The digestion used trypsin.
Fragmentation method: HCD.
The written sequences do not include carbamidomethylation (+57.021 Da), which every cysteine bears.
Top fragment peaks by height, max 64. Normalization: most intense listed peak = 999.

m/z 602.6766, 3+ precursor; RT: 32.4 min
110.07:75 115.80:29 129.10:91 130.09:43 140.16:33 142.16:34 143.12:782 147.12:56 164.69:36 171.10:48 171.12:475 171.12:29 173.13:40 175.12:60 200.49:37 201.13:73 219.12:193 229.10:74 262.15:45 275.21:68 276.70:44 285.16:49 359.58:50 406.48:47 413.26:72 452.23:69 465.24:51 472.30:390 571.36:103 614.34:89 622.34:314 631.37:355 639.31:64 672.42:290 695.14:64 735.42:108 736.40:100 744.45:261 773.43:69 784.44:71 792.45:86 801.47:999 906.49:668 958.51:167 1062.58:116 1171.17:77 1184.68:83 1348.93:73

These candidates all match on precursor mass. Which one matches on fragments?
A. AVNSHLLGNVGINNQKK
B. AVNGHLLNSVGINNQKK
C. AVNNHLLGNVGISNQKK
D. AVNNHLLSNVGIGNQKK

Chosen: A (AVNSHLLGNVGINNQKK). Matched b and y ions stand at 10 for A, 7 for B, 3 for C and 5 for D.

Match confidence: very strong, 99%
Ions assigned:
ion	m/z
H immonium	110.07
y1-H2O	129.10
y1-NH3	130.09
a2	143.12
y1	147.12
b2	171.12
int NN	229.10
y2	275.21
b3	285.16
int NSHL	452.23
y5-NH3	614.34
b6	622.34
y5	631.37
b7	735.42
y6	744.45
y7-NH3	784.44
b8	792.45
y7	801.47
b9	906.49
b11	1062.58
y11	1184.68